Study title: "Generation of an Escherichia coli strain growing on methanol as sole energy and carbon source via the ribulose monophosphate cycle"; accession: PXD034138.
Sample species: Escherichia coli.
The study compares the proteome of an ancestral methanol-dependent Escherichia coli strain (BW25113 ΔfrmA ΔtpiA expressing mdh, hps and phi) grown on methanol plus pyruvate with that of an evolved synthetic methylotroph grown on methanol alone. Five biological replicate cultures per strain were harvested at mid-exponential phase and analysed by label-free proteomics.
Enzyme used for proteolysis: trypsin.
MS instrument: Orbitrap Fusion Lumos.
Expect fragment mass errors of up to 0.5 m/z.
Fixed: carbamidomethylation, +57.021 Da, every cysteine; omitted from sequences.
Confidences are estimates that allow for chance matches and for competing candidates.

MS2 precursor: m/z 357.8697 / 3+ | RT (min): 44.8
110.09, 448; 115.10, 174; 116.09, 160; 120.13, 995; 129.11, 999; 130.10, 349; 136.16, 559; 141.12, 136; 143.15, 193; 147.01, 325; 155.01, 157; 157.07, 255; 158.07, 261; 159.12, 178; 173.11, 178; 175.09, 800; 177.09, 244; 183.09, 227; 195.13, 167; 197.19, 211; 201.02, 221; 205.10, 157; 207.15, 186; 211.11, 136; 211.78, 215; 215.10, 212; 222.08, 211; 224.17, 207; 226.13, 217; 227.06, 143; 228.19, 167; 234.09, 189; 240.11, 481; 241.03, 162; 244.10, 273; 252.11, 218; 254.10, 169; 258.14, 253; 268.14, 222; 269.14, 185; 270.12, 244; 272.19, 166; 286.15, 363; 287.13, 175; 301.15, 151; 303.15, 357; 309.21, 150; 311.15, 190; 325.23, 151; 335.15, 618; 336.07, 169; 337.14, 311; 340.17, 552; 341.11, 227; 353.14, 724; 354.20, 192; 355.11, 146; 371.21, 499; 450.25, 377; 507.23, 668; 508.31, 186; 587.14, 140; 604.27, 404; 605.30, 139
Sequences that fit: {"EKLPPGFQR": "near certain, 99%"}
PTMs: none; Precursor error: -0.0 ppm; Matched intensity: 32%; Bond coverage: 7 of 8; From protein: Acetyl-coenzyme A carboxylase carboxyl transferase subunit beta (accD, P0A9Q6); Order not fixed by the main ion series: E1-K2
Labelled peaks:
120.13: imm(F)
175.09: y1
507.23: y4
371.21: b3
240.11: b2-H2O
604.27: y5
450.25: y3
303.15: y2
158.07: y1-NH3
157.07: y1-H2O
258.14: b2
508.31: y4 13C
254.10: y4²⁺
605.30: y5 13C